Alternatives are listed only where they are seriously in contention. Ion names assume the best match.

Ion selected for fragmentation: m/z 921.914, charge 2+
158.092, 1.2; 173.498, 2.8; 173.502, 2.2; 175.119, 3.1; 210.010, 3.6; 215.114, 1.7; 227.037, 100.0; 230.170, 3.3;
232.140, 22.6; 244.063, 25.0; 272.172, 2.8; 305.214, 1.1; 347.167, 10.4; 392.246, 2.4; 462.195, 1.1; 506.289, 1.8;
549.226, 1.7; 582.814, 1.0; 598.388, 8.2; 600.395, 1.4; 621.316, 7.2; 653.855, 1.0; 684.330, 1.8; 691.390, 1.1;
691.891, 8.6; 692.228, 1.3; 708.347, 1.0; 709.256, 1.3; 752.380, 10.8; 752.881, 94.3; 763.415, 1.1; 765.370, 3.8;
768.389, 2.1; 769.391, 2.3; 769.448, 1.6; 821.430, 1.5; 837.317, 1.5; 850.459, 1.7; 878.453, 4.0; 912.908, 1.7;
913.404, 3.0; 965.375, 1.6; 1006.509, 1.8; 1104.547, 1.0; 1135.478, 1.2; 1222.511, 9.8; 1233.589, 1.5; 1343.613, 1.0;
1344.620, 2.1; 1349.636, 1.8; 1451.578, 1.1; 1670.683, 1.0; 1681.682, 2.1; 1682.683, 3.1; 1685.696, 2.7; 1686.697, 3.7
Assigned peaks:
158.092,y1-NH3
175.119,y1
215.114,y2-NH3
232.140,y2
305.214,intact tag
347.167,y3
392.246,b1
462.195,y4
506.289,b2
549.226,y5
621.316,b3
692.228,y6-NH3
708.347,b4
709.256,y6
765.370,b5
837.317,y7
850.459,a6
878.453,b6
912.908,prec-H2O²⁺
913.404,prec-NH3²⁺
965.375,y8
1006.509,b7
1135.478,y10
1222.511,y11
1451.578,y13
Best candidate: (tmtpro)-SNDSGIQQC(cam)SDDGR
Probability: 0.99
Not ruled out: none
Bond coverage: 13 of 13; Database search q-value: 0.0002; Precursor neutral mass: 1841.813 Da; Residues the ladder does not order: none

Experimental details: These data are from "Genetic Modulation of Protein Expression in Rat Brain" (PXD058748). Taxonomy: Rattus norvegicus. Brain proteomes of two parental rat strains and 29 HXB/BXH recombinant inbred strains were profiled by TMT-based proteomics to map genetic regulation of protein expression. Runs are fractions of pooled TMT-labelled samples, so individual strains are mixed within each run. Sample conditions: material: whole brain. The proteins underwent trypsin digestion. MS/MS on Orbitrap Fusion, fragmentation by HCD.